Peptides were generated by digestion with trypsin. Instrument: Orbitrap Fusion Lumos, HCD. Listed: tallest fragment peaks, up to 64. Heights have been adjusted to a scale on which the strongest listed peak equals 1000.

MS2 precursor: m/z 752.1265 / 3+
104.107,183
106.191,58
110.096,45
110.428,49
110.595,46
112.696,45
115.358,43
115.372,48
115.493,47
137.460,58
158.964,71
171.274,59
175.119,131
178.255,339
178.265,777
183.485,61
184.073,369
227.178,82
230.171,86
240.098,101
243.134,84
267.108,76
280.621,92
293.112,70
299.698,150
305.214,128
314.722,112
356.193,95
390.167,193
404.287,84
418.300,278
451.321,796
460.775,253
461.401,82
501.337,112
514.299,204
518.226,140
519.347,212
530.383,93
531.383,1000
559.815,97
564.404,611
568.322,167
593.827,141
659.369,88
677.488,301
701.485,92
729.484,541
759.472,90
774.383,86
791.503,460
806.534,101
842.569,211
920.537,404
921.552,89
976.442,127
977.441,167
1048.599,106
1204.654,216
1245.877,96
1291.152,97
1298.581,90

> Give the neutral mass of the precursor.
The expression (m/z − 1.00728) × 3 evaluates to 2253.358 Da.

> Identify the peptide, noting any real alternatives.
[+304.2071]-LLPYEQSSLLELIK[+304.2071]
Confidence: secure, 99%

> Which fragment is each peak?
intact tag = 305.214, int(PYE) = 390.167, b1 = 418.300, y1 = 451.321, int(PYEQ) = 518.226, b2 = 531.383, y2 = 564.404, y3 = 677.488, b4 = 791.503, y4 = 806.534, b5 = 920.537, b6 = 1048.599, b8-H2O = 1204.654

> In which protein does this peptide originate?
WASH complex subunit 4 (Washc4, Q3UMB9), residues 68 to 81.

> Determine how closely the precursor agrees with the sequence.
Using the theoretical m/z of 752.1233, one obtains an error of +4.2 ppm.